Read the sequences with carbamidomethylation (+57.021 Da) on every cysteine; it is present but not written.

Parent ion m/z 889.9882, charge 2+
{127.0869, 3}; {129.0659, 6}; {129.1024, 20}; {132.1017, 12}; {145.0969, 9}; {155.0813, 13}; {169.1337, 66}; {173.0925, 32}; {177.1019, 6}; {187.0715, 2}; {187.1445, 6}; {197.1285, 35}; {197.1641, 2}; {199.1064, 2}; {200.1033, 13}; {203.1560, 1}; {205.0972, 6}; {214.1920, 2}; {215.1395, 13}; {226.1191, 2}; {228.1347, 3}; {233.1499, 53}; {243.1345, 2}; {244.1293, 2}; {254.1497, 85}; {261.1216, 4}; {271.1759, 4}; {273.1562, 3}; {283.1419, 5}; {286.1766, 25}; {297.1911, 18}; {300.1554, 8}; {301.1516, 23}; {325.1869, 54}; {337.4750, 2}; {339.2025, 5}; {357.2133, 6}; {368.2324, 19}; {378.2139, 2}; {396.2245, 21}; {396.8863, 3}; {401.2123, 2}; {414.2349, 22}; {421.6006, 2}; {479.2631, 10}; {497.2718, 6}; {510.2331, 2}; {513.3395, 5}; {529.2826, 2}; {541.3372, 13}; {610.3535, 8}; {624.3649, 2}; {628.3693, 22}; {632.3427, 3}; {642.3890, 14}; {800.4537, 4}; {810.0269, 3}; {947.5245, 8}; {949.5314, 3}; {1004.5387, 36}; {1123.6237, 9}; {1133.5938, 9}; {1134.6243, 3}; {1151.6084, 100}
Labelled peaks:
- y1 +L, 132.1017
- y2 +T, 233.1499
- y7, 628.3693
- b3 +KLD, 357.2133
- b5 +AL, 541.3372
- b6 +T, 642.3890
- b8 +TG, 800.4537
- b9 +F, 947.5245
- b10 +G, 1004.5387
- b11 +F, 1151.6084
- y2-H2O, 215.1395
- y3-H2O, 286.1766
- y5-H2O, 414.2349
- y7-H2O, 610.3535
- b3-H2O, 339.2025
- b6-H2O, 624.3649
- b11-H2O, 1133.5938
- a2, 214.1920
- a5, 513.3395
- a11, 1123.6237
- int(GAA), 200.1033
- int(AAT-H2O), 226.1191
- int(VGA), 228.1347
- int(AAT), 244.1293
- int(PVG), 254.1497
- int(LDA), 300.1554
- int(GAAT), 301.1516
- int(PVGA), 325.1869
- int(PVGAA), 396.2245
- int(PVGAAT), 497.2718
Best match: KLDALTTGFGFPVGAATL (99%)
Modified residues: none
Formula: C83H131N19O24
Theoretical neutral mass: 1777.9614 Da
Intensity explained: 66%
Bonds covered: 9 of 17
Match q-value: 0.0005
From protein: Trifunctional enzyme subunit alpha, mitochondrial (Hadha, Q8BMS1)
Taxon: Mus musculus
Termini: one end was not made by the enzyme

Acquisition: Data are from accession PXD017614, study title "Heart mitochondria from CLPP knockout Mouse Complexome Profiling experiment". The sample was taken from Mus musculus. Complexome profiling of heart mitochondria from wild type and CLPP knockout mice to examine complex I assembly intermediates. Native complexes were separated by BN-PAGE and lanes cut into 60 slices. Recorded for this sample: material: heart mitochondria; extract: digitonin, BN-PAGE gel slices. The proteins were cleaved with trypsin. Data were collected on Q Exactive. Fragment peaks have been charge-reduced to 1+ wherever their charge could be determined.